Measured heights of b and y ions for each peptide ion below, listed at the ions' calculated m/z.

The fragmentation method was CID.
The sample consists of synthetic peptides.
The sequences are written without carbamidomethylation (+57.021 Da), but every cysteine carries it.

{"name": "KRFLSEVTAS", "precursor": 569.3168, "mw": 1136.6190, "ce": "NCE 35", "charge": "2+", "ms2": [[278.135,2.0,"y3"],[285.203,3.0,"b2"],[316.698,1.0,"b5++"],[377.203,2.0,"y4"],[381.219,1.0,"b6++"],[430.753,9.0,"b7++"],[432.272,7.0,"b3"],[481.277,31.0,"b8++"],[505.269,3.0,"y9++"],[506.246,1.0,"y5"],[516.795,100.0,"b9++"],[545.356,13.0,"b4"],[632.388,4.0,"b5"],[761.430,9.0,"b6"],[853.430,1.0,"y8"],[860.499,24.0,"b7"],[961.547,4.0,"b8"],[1009.531,2.0,"y9"]]}

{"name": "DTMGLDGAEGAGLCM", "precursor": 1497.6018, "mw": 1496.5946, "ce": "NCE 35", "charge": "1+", "ms2": [[480.194,2.0,"y4"],[518.228,1.0,"b5"],[551.232,2.0,"y5"],[608.253,19.0,"y6"],[633.255,2.0,"b6"],[737.296,25.0,"y7"],[761.313,6.0,"b8"],[808.333,7.0,"y8"],[865.354,23.0,"y9"],[890.356,24.0,"b9"],[947.378,10.0,"b10"],[980.381,15.0,"y10"],[1018.415,59.0,"b11"],[1075.436,23.0,"b12"],[1093.465,6.0,"y11"],[1150.487,37.0,"y12"],[1188.520,100.0,"b13"],[1281.527,21.0,"y13"],[1348.551,68.0,"b14"],[1382.575,7.0,"y14"]]}

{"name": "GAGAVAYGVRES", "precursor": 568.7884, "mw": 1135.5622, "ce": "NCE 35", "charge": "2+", "ms2": [[186.087,2.0,"b3"],[235.092,6.0,"y2"],[257.124,18.0,"b4"],[356.193,39.0,"b5"],[391.194,49.0,"y3"],[427.230,38.0,"b6"],[440.730,1.0,"y8++"],[451.746,16.0,"b10++"],[476.248,2.0,"y9++"],[490.262,17.0,"y4"],[504.759,3.0,"y10++"],[516.267,76.0,"b11++"],[540.278,6.0,"y11++"],[547.283,76.0,"y5"],[590.293,35.0,"b7"],[647.315,10.0,"b8"],[710.347,74.0,"y6"],[746.383,33.0,"b9"],[781.384,100.0,"y7"],[880.452,33.0,"y8"],[902.484,28.0,"b10"],[951.489,1.0,"y9"],[1008.511,3.0,"y10"],[1031.527,1.0,"b11"]]}

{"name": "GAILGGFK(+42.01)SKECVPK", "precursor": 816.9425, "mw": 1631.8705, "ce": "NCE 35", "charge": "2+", "ms2": [[242.150,2.0,"b3"],[244.166,14.0,"y2"],[343.234,2.0,"y3"],[355.234,2.0,"b4"],[412.255,5.0,"b5"],[424.221,4.0,"y7++"],[469.277,3.0,"b6"],[503.265,13.0,"y4"],[509.273,4.0,"y8++"],[565.814,2.0,"b11++"],[582.808,6.0,"y9++"],[611.318,9.0,"y10++"],[616.345,3.0,"b7"],[632.307,11.0,"y5"],[639.829,20.0,"y11++"],[645.829,8.0,"b12++"],[695.363,4.0,"b13++"],[696.371,40.0,"y12++"],[743.890,5.0,"b14++"],[752.913,15.0,"y13++"],[760.402,12.0,"y6"],[786.451,13.0,"b8"],[788.432,14.0,"y14++"],[847.434,20.0,"y7"],[873.483,4.0,"b9"],[1001.578,3.0,"b10"],[1017.540,21.0,"y8"],[1130.620,14.0,"b11"],[1164.608,6.0,"y9"],[1221.630,19.0,"y10"],[1278.651,37.0,"y11"],[1290.651,7.0,"b12"],[1389.719,100.0,"b13"],[1391.735,9.0,"y12"],[1486.772,2.0,"b14"],[1504.819,2.0,"y13"]]}

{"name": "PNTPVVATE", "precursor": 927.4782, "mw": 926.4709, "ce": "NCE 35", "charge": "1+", "ms2": [[313.151,28.6,"b3"],[410.203,5.7,"b4"],[419.214,12.9,"y4"],[509.272,50.0,"b5"],[518.282,11.4,"y5"],[608.340,70.0,"b6"],[615.335,100.0,"y6"],[679.377,98.6,"b7"],[716.383,48.6,"y7"],[780.425,67.1,"b8"],[830.425,8.6,"y8"]]}

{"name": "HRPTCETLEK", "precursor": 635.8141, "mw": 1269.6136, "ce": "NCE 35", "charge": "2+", "ms2": [[276.155,8.6,"y2"],[294.167,36.2,"b2"],[310.169,1.7,"y5++"],[326.653,3.4,"b5++"],[389.239,13.8,"y3"],[390.184,12.1,"y6++"],[391.220,3.4,"b3"],[440.708,3.4,"y7++"],[441.698,25.9,"b7++"],[489.234,17.2,"y8++"],[490.287,34.5,"y4"],[492.268,13.8,"b4"],[498.240,31.0,"b8++"],[562.761,100.0,"b9++"],[567.285,17.2,"y9++"],[619.330,25.9,"y5"],[652.298,5.2,"b5"],[779.360,15.5,"y6"],[781.341,32.8,"b6"],[880.408,6.9,"y7"],[882.389,12.1,"b7"],[977.461,93.1,"y8"],[995.473,50.0,"b8"],[1124.515,53.5,"b9"]]}

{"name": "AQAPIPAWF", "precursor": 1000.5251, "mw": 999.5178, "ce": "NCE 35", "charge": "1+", "ms2": [[352.166,9.0,"y2"],[368.193,2.0,"b4"],[481.277,8.0,"b5"],[520.255,100.0,"y4"],[578.330,1.0,"b6"],[649.367,29.0,"b7"],[730.392,63.0,"y6"],[801.429,30.0,"y7"],[835.446,77.0,"b8"]]}

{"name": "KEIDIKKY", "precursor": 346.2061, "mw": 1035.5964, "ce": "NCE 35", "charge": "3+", "ms2": [[276.181,100.0,"y4++"],[428.269,1.0,"b7++"],[438.271,1.0,"y3"],[454.758,2.0,"y7++"],[486.256,23.0,"b4"]]}